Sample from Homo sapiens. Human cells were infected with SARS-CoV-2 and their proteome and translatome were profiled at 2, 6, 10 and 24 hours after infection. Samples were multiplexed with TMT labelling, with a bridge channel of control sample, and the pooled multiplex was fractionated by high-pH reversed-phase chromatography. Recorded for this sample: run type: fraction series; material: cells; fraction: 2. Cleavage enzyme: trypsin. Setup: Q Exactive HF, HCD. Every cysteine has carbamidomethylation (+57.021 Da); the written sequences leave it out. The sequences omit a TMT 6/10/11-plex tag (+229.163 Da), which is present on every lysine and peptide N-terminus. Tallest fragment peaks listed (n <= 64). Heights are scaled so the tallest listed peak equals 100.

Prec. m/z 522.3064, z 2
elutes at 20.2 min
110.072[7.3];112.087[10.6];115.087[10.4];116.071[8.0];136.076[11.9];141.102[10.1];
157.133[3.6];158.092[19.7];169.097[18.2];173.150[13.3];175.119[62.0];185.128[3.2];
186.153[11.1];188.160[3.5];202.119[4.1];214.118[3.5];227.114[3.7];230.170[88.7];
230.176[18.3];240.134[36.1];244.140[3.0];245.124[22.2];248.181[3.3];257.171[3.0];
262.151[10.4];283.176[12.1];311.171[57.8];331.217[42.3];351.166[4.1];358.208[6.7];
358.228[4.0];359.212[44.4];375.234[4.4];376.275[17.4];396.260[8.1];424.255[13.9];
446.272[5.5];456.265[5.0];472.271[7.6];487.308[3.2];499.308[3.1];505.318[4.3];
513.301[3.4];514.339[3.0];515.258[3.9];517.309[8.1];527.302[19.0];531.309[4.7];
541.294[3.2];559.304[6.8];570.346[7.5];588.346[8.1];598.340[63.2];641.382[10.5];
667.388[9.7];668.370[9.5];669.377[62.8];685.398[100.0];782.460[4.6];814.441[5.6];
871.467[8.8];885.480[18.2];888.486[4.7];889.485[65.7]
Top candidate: EPAAAISR [90%]
Formula: C42[13C]4H79N12[15N]O14
Calculated mass: 1042.5974 Da
Intensity explained: 73%
Order not fixed by the main ion series: none
Annotated peaks: y(7)+ at 685.398, intact tag at 230.170, b(4)+ at 598.340, b(5)+ at 669.377, y(1)+ at 175.119, internal-PAAA at 311.171, b(1)+ at 359.212, a(1)+ at 331.217, internal-PAA at 240.134, y(2)-NH3+ at 245.124, y(1)-NH3+ at 158.092, b(3)+ at 527.302, internal-PA at 169.097, internal-PAAAI at 424.255, imm(R-NH3) at 112.087, a(5)+ at 641.382, y(2)+ at 262.151, internal-PA-CO at 141.102, y(7)-H2O+ at 667.388, y(7)-NH3+ at 668.370, y(5)+ at 517.309, y(6)+ at 588.346, a(4)+ at 570.346, y(3)-NH3+ at 358.208, y(4)+ at 446.272, b(2)+ at 456.265, b(6)+ at 782.460, y(3)+ at 375.234, internal-AI-CO at 157.133, internal-AAA at 214.118, precursor-H2O++ at 513.301, internal-AI at 185.128, a(3)+ at 499.308, y(2)-H2O+ at 244.140